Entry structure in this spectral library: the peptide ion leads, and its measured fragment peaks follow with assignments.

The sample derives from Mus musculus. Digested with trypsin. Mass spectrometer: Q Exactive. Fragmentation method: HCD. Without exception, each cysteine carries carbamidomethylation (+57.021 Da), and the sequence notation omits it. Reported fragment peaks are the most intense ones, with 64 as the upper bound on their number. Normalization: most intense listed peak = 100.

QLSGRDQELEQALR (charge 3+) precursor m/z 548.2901
120.08 12
129.10 11
136.08 13
147.11 9
157.10 8
173.13 12
175.12 28 y1
183.11 40
185.09 14
196.14 22
197.13 34
199.07 8
201.12 57
211.11 14
214.15 16 a2
215.14 10
224.14 7 b2-H2O
229.12 14
266.12 15
288.20 14 y2
312.16 7 b3-NH3
320.16 7 b6-H2O(2+)
340.15 11
359.24 14 y3
363.20 10
427.18 9
433.72 22
442.28 11
449.26 11
481.25 42
487.30 36 y4
513.32 10
526.26 10
527.76 11
536.76 10
542.29 100 prec-H2O(3+)
545.27 75
597.30 10
601.81 20
602.39 7
616.34 42 y5
645.33 43
657.34 8 b6
657.84 10 y11(2+)
682.35 8
692.85 8 y12-NH3(2+)
700.85 19
701.36 91 y12(2+)
709.85 28
711.34 35
713.42 18
729.43 16 y6
754.45 8
758.40 11
768.36 13 b7-NH3
769.38 10
818.43 9
824.42 40
866.44 14
897.38 19
898.40 15
961.49 12
1010.50 7 b9-NH3
1089.55 9
How sure: secure, 99%